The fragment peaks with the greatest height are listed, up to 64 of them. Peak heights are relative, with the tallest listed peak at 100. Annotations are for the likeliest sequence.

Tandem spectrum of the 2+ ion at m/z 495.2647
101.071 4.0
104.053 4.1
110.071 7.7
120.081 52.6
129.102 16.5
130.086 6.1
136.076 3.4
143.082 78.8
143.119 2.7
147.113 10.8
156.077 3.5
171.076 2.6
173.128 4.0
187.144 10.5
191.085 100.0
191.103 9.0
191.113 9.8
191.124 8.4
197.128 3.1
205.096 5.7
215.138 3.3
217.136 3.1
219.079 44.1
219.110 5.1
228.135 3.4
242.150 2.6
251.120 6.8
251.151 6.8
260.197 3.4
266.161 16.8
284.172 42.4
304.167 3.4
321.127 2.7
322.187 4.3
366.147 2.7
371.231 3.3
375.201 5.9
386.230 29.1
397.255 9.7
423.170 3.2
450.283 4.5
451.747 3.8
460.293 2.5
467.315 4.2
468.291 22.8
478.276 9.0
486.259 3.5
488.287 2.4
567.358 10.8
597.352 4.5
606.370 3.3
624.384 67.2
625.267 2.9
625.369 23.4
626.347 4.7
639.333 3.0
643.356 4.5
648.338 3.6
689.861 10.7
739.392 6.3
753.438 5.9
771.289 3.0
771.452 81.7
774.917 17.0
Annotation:
147.113 → y_1
284.172 → y_2
397.255 → y_3
468.291 → y_4
567.358 → y_5
624.384 → y_6
771.452 → y_7
386.230 → y_7²⁺
451.747 → y_8²⁺
219.079 → b_2
366.147 → b_3
423.170 → b_4
129.102 → y_1-H2O
130.086 → y_1-NH3
266.161 → y_2-H2O
450.283 → y_4-H2O
191.085 → a_2
486.259 → precursor-H2O²⁺
205.096 → int. FG
228.135 → int. GVA
251.151 → int. IH
304.167 → int. FGV
322.187 → int. AIH
375.201 → int. FGVA
104.053 → Imm-M
110.071 → Imm-H
120.081 → Imm-F
Rank 1: SMFGVAIHK
Conf.: very strong
PTMs: none
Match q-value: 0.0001
Taxon: Mus musculus
Precursor neutral mass: 988.515 Da

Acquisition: In terms of species, the sample is from Mus musculus. Experimental condition: material: tibialis anterior muscle (pooled); extract: diGly (K-ε-GG) ubiquitin remnant peptide enrichment. Proteins were digested with trypsin. Instrument: Orbitrap Fusion Lumos; fragmentation: HCD.